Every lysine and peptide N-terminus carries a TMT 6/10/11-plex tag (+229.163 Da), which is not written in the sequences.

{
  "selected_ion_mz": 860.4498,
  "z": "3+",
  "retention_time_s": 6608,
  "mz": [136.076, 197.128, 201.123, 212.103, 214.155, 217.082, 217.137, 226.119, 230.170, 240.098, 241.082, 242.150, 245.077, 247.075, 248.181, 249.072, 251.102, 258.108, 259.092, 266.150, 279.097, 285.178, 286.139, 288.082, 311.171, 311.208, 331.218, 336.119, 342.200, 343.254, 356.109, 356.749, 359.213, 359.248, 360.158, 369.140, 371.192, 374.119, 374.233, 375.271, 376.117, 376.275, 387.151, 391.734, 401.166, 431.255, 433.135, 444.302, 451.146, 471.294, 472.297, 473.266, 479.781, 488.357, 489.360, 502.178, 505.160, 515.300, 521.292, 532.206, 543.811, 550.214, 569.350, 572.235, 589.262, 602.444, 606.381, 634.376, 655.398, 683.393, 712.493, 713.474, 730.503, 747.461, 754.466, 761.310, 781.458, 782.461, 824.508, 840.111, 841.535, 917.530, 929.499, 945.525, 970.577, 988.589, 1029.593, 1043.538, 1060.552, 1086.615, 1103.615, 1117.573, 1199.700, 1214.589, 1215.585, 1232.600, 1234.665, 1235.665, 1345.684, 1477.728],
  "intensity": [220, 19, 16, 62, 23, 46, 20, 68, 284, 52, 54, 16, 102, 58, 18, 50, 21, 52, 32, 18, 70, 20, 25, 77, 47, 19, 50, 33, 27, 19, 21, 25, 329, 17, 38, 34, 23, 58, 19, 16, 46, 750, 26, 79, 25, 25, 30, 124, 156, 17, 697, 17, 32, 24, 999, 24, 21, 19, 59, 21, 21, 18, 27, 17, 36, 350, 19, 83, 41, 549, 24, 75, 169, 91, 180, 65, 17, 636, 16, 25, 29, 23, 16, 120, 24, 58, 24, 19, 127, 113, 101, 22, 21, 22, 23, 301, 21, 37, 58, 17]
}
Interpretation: EIPNVYDGDLMDEEQILK
Conf.: very high, 99%
Mods: only the fixed ones | Chemical formula: C108[13C]8H185N23[15N]2O38S | Precursor error: +1.3 ppm | Matched intensity: 86% | Backbone bonds with an ion: 16 of 17 | Observed mass: 2578.328 Da | Order taken from the database: none
Interpreted peaks: 136.076 [imm Y]; 212.103 [internal-PN]; 214.155 [internal-QI-CO]; 217.082 [internal-DE-CO]; 230.170 [tag ion]; 240.098 [internal-EQ-H2O]; 241.082 [internal-EE-H2O]; 242.150 [internal-QI]; 245.077 [internal-DE]; 247.075 [internal-MD]; 251.102 [internal-YD-CO]; 258.108 [internal-EQ]; 259.092 [internal-EE]; 279.097 [internal-YD]; 286.139 [internal-GDL]; 288.082 [internal-DGD]; 311.171 [internal-PNV]; 331.218 [a1+]; 336.119 [internal-YDG]; 356.109 [internal-DEE-H2O]; 359.213 [b1+]; 359.248 [y1-NH3+]; 360.158 [internal-DLM]; 369.140 [internal-EEQ-H2O]; 371.192 [internal-EQI]; 374.119 [internal-DEE]; 376.117 [internal-MDE]; 376.275 [y1+]; 387.151 [internal-EEQ]; 401.166 [internal-DGDL]; 444.302 [a2+]; 451.146 [internal-YDGD]; 472.297 [b2+]; 489.360 [y2+]; 502.178 [internal-DEEQ]; 505.160 [internal-MDEE]; 569.350 [b3+]; 589.262 [internal-PNVYD]; 602.444 [y3+]; 655.398 [a4+]; 683.393 [b4+]; 712.493 [y4-H2O+]; 713.474 [y4-NH3+]; 730.503 [y4+]; 754.466 [a5+]; 782.461 [b5+]; 841.535 [y5-H2O+]; 917.530 [a6+]; 945.525 [b6+]; 970.577 [y6-H2O+]; 988.589 [y6+]; 1060.552 [b7+]; 1103.615 [y7+]; 1117.573 [b8+]; 1214.589 [b9-H2O+]; 1215.585 [b9-H2O+ M+1]; 1232.600 [b9+]; 1234.665 [y8+]; 1345.684 [b10+]

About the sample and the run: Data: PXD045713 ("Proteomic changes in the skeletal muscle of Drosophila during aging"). In terms of species, the sample is from Drosophila melanogaster. Sample conditions: run type: fraction series; strain: w1118; material: thorax (skeletal muscle), male; mixed conditions: age 1 week and 8 weeks; fraction: 6. Proteins were cut into peptides with trypsin. Spectra from Orbitrap Fusion, fragmentation method HCD.